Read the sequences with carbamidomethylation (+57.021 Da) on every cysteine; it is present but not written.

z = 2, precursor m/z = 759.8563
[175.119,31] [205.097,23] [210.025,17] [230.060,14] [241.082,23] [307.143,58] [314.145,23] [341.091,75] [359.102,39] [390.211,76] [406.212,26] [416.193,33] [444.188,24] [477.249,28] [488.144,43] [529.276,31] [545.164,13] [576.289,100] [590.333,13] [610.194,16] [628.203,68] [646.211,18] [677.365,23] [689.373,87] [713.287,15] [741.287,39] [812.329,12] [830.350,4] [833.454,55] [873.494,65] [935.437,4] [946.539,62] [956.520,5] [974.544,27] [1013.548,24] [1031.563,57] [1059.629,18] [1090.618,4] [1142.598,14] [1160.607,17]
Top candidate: CSQ(-17.03)EGTLALWSQR
Assignment confidence: favoured
Other possibilities: none found
Annotation: 175.12 -> y1, 390.21 -> y3, 576.29 -> y4, 689.37 -> y5, 873.49 -> y7, 974.54 -> y8, 1031.56 -> y9, 1160.61 -> y10, 359.10 -> b3, 488.14 -> b4, 545.16 -> b5, 646.21 -> b6, 1013.55 -> y9-18, 1142.60 -> y10-18, 230.06 -> b2-18, 341.09 -> b3-18, 628.20 -> b6-18, 741.29 -> b7-18, 812.33 -> b8-18, 241.08 -> internal Q(-17.03)E

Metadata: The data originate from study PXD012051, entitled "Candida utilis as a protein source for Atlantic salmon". This sample is of Salmo salar origin. Recorded for this sample: material: blood plasma. The digesting enzyme was trypsin. Data were collected on Q Exactive.